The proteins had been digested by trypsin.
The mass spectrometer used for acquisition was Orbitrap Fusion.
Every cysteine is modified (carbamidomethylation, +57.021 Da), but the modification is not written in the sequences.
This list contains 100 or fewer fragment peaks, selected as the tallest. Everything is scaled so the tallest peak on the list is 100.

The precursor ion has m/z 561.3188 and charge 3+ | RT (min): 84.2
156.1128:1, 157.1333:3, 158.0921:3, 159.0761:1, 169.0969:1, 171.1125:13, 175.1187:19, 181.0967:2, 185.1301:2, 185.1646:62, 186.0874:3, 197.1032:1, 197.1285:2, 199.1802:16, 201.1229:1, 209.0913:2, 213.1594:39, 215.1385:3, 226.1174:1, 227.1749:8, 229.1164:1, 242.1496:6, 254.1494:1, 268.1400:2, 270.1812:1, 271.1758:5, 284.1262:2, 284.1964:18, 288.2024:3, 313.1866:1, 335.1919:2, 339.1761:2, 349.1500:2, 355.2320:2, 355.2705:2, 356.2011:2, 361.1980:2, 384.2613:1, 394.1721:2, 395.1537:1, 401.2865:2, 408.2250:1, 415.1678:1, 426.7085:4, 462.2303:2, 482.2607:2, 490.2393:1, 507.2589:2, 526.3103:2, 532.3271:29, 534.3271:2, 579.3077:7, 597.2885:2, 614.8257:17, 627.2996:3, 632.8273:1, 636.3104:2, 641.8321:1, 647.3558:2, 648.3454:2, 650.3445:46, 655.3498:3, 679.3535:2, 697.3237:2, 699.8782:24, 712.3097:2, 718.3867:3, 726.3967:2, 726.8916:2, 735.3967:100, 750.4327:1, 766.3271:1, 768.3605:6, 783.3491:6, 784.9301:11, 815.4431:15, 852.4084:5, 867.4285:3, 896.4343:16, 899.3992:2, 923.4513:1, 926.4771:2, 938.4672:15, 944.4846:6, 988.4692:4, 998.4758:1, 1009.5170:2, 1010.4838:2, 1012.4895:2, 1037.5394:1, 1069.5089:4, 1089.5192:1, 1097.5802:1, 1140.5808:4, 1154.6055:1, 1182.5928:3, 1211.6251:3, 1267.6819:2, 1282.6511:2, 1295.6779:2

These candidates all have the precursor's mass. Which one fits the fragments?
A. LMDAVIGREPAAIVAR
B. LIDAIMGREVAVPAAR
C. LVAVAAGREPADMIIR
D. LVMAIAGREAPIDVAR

The answer is C, LVAVAAGREPADMIIR.

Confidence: firm
Interpreted peaks: y1-NH3 (158.0921), int. PA (169.0969), int. VA (171.1125), y1 (175.1187), a2 (185.1646), b2 (213.1594), int. AVA (242.1496), int. VAV (270.1812), y2-NH3 (271.1758), int. PAD (284.1262), b3 (284.1964), y2 (288.2024), int. AVAA (313.1866), int. AAGR (356.2011), y3-NH3 (384.2613), y3 (401.2865), y7++ (408.2250), y4 (532.3271), y10++ (579.3077), y11++ (614.8257), y12-NH3++ (641.8321), y5 (647.3558), y12++ (650.3445), y13++ (699.8782), y6 (718.3867), y14-H2O++ (726.3967), y14-H2O++ M+1 (726.8916), y14++ (735.3967), y15++ (784.9301), y7 (815.4431), y8-H2O (926.4771), y8 (944.4846), y10-NH3 (1140.5808), y11-NH3 (1211.6251), y12-NH3 (1282.6511)
Likely interfering peptide: IILADDFTSK [z=2] - b2 (227.1749), y3 (335.1919), y4 (482.2607), y5 (597.2885), y6 (712.3097), y7 (783.3491), y8 (896.4343), y9 (1009.5170)